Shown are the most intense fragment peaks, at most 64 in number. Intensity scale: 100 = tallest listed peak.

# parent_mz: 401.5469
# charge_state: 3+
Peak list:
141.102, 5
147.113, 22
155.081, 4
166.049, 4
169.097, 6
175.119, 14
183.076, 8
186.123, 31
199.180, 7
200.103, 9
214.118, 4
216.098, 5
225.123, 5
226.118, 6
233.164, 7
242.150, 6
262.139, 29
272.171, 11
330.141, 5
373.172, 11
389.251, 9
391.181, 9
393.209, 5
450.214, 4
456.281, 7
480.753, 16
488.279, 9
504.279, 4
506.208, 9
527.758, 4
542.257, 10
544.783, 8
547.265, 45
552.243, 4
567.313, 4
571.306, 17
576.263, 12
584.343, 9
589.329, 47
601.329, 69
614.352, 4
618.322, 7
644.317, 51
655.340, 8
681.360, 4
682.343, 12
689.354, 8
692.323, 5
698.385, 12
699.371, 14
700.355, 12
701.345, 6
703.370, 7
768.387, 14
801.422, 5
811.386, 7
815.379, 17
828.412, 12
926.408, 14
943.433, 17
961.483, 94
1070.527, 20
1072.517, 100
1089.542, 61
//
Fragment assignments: 147.113: y1; 262.139: y2; 961.483: y8; 1089.542: y9; 242.150: b2; 699.371: b6; 828.412: b7; 1072.517: y9-17; 225.123: b2-17; 567.313: b5-18; 681.360: b6-18; 682.343: b6-17; 811.386: b7-17
Shortlist: {"LQETLNELDK": 0.99}
Modifications: none
Calculated mass: 1201.6190 Da
Error: -0.1 ppm
Intensity explained: 37%
Backbone bonds with an ion: 6 of 9
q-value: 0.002
Taxon: Homo sapiens

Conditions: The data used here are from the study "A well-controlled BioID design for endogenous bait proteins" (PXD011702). The sample originates from Homo sapiens. Conditions of this sample: strain: HCT116; material: cells; treatment: doxorubicin and biotin; dose: doxorubicin 1 µM; biotin 50 µM; time: 24 h; medium: McCoy's 5A with dialyzed FBS; extract: streptavidin enrichment of biotinylated proteins. The peptides result from digestion with trypsin. What were the spectra measured on? Q Exactive. Processing: isotope clusters collapsed and converted to charge 1; other peaks left as measured.